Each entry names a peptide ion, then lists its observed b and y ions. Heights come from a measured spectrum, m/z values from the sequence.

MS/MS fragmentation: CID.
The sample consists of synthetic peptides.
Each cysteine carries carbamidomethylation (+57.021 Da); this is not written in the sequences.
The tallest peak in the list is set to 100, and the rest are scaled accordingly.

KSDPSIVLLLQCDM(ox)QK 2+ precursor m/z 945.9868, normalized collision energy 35
331.161 38 b3
422.207 13 y3
515.246 3 b5
537.234 8 y4
628.330 23 b6
697.264 26 y5
727.398 31 b7
780.910 18 y13^2
825.323 51 y6
838.423 5 y14^2
840.483 36 b8
872.934 5 b15^2
881.939 15 y15^2
938.407 33 y7
953.567 15 b9
1051.491 46 y8
1066.651 41 b10
1164.575 54 y9
1194.709 15 b11
1263.644 46 y10
1354.740 5 b12
1376.728 8 y11
1463.760 3 y12
1469.767 21 b13
1560.812 100 y13
1616.802 3 b14
1675.839 5 y14

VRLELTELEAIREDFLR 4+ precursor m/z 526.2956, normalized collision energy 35
185.134 2 b3^2
249.655 1 b4^2
256.177 2 b2
288.203 3 y2
306.197 3 b5^2
356.721 24 b6^2
369.261 2 b3
383.540 2 y9^3
418.225 21 y6^2
421.243 57 b7^2
435.271 5 y3
464.249 15 y11^3
474.767 39 y7^2
475.280 8 b12^3
477.785 35 b8^2
497.932 2 y12^3
498.303 61 b4
510.285 80 y8^2
518.295 3 b13^3
542.306 21 b9^2
550.298 2 y4
556.637 2 b14^3
574.807 100 y9^2
577.824 17 b10^2
578.640 3 y14^3
611.388 18 b5
616.335 1 y15^3
631.349 99 y10^2
634.366 5 b11^2
643.354 1 b16^3
668.369 6 y16^3
679.341 4 y5
695.870 64 y11^2
712.435 16 b6
746.394 14 y12^2
834.452 1 b14^2
841.478 25 b7
954.562 3 b8

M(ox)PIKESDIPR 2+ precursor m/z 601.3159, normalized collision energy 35
175.119 8 y1
245.095 8 b2
272.172 19 y2
294.161 12 y5^2
358.180 19 b3
385.256 100 y3
409.192 4 b7^2
422.730 15 y7^2
479.272 23 y8^2
486.274 15 b4
500.283 12 y4
514.260 8 b9^2
527.798 19 y9^2
587.315 35 y5
615.317 4 b5
702.349 8 b6
716.357 54 y6
817.376 62 b7
844.452 46 y7
930.460 12 b8
957.536 19 y8
1027.513 12 b9
1054.589 42 y9

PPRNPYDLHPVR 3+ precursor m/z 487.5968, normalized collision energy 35
175.119 9 y1
233.132 3 b4^2
254.653 14 y4^2
274.187 3 y2
311.195 31 y5^2
351.214 6 b3
363.190 6 b6^2
371.240 100 y3
420.704 29 b7^2
450.240 11 y7^2
465.257 9 b4
477.246 6 b8^2
508.299 17 y4
545.775 31 b9^2
594.301 3 b10^2
621.383 17 y5
633.839 3 y10^2
643.836 9 b11^2
682.365 43 y11^2
736.410 14 y6
840.400 40 b7
953.484 11 b8